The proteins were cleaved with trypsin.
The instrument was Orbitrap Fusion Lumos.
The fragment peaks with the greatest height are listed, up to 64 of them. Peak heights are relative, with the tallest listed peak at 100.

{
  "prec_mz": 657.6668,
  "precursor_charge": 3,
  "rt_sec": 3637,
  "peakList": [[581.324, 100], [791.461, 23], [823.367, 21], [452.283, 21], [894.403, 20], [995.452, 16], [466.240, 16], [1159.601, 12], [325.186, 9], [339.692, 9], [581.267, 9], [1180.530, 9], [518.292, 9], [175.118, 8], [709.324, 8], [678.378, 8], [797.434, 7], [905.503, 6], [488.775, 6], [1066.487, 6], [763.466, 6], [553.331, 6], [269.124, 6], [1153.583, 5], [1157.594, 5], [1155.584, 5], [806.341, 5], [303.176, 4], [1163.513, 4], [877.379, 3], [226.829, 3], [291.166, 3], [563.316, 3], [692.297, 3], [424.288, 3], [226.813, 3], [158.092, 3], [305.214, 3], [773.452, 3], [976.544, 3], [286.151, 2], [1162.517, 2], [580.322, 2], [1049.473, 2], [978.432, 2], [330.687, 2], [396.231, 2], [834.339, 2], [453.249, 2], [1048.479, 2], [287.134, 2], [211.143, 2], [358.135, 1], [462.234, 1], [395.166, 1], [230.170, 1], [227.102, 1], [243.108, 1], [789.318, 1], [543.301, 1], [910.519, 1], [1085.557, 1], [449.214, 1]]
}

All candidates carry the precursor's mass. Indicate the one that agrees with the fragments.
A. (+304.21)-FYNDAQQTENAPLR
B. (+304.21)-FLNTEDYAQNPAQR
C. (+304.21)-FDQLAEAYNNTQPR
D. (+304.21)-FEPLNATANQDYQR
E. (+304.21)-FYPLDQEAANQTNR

D, (+304.21)-FEPLNATANQDYQR.

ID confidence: confident
Fragment ions: y_1 at 175.12, y_2 at 303.18, y_3 at 466.24, y_4 at 581.27, y_5 at 709.32, y_6 at 823.37, y_7 at 894.40, y_8 at 995.45, y_9 at 1066.49, y_10 at 1180.53, b_1 at 452.28, b_2 at 581.32, b_3 at 678.38, b_4 at 791.46, b_5 at 905.50, b_6 at 976.54, y_1-NH3 at 158.09, y_2-NH3 at 286.15, y_3-NH3 at 449.21, y_5-NH3 at 692.30, y_6-NH3 at 806.34, y_7-NH3 at 877.38, y_8-NH3 at 978.43, y_9-H2O at 1048.48, y_10-H2O at 1162.52, y_10-NH3 at 1163.51, b_2-H2O at 563.32, b_4-H2O at 773.45, a_1 at 424.29, a_2 at 553.33, a_4 at 763.47, int. PL at 211.14, int. EP at 227.10, int. NQ at 243.11, int. NAT-H2O at 269.12, int. NAT at 287.13, int. PLN at 325.19, int. NQD at 358.14, intact tag at 305.21, y_9-H2O+i at 1049.47